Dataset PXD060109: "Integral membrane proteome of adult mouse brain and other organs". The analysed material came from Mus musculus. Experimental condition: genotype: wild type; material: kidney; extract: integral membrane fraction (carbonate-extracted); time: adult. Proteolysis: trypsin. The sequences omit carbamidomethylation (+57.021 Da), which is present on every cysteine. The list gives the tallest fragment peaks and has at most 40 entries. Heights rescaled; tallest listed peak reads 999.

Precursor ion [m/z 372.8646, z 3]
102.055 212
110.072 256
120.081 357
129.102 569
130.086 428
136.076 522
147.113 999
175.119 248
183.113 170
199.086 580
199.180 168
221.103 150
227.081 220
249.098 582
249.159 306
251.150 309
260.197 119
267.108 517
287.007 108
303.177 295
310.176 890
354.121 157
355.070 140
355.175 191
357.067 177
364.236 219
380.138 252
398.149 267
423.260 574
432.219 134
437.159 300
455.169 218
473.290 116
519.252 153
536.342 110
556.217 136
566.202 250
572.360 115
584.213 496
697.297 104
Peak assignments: 175.119: y1 +R; 303.177: y2 +Q; 432.219: y3 +E; 519.252: y4 +S; 251.150: b2 +LH; 364.236: b3 +L; 102.055: Imm-E; 110.072: Imm-H; 120.081: Imm-F
Candidate peptides:
* LHLFSSEQR, probability 0.99
Mods: none
Theoretical neutral mass: 1115.5724 Da
Intensity explained: 18%
Bond coverage: 6 of 8
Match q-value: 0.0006
Taxon: Mus musculus
Order not fixed by the main ion series: L1-H2, F4-S5
Likely interfering peptide: EHMGEILYK (3+, m/z 373.85): 147.113: y1; 267.108: b2; 310.176: y2; 398.149: b3; 423.260: y3; 455.169: b4; 536.342: y4; 584.213: b5; 697.297: b6